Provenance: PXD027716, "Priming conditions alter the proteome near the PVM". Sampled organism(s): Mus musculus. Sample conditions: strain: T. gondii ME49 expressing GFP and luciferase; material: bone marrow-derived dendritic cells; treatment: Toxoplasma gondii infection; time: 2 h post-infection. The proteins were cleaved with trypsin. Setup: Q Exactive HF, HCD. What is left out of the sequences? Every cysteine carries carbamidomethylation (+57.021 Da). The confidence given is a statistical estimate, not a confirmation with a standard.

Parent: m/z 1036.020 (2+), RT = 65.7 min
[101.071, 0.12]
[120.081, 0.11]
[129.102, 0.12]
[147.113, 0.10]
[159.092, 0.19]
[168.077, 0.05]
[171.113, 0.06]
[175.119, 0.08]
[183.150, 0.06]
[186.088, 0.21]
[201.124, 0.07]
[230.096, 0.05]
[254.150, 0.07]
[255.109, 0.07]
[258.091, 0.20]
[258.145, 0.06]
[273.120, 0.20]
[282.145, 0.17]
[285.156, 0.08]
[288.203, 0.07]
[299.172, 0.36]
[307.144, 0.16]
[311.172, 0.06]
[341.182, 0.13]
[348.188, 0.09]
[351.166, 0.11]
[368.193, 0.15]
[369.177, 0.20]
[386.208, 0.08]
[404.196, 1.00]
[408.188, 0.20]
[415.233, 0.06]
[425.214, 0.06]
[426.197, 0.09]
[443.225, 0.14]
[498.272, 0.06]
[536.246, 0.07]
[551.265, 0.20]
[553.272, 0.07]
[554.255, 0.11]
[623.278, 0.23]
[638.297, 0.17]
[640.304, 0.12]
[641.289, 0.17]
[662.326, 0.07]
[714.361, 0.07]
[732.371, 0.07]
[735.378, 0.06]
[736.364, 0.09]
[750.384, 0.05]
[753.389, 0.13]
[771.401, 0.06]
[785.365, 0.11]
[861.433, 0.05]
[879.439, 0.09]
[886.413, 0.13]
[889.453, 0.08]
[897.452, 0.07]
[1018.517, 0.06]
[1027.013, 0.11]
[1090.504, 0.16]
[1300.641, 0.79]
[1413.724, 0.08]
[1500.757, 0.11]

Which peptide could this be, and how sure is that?
QGLSGQSLPLGFTFSFPCK
Confidence: almost certain
Other possibilities: none

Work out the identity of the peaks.
* 147.113 = y1
* 307.144 = y2
* 404.196 = y3
* 551.265 = y4
* 638.297 = y5
* 785.365 = y6
* 886.413 = y7
* 1090.504 = y9
* 1300.641 = y11
* 1413.724 = y12
* 1500.757 = y13
* 186.088 = b2
* 299.172 = b3
* 386.208 = b4
* 443.225 = b5
* 771.401 = b8
* 129.102 = y1-H2O
* 168.077 = b2-H2O
* 282.145 = b3-NH3
* 368.193 = b4-H2O
* 369.177 = b4-NH3
* 425.214 = b5-H2O
* 426.197 = b5-NH3
* 553.272 = b6-H2O
* 554.255 = b6-NH3
* 640.304 = b7-H2O
* 641.289 = b7-NH3
* 753.389 = b8-H2O
* 101.071 = a1
* 415.233 = a5
* 1027.013 = p-H2O++
* 171.113 = int. GL
* 201.124 = int. LS
* 230.096 = int. PC-CO
* 255.109 = int. SGQ-H2O
* 258.091 = int. PC
* 258.145 = int. GLS
* 273.120 = int. SGQ
* 120.081 = immonium F

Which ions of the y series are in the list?
y1, y2, y3, y4, y5, y6, y7, y9, y11, y12 and y13.

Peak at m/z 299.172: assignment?
What appears at m/z 299.172 is b3, namely the first 3 residues (QGL), charge 1+.

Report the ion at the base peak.
m/z 404.196: y3, the last 3 residues (PCK), charge 1+.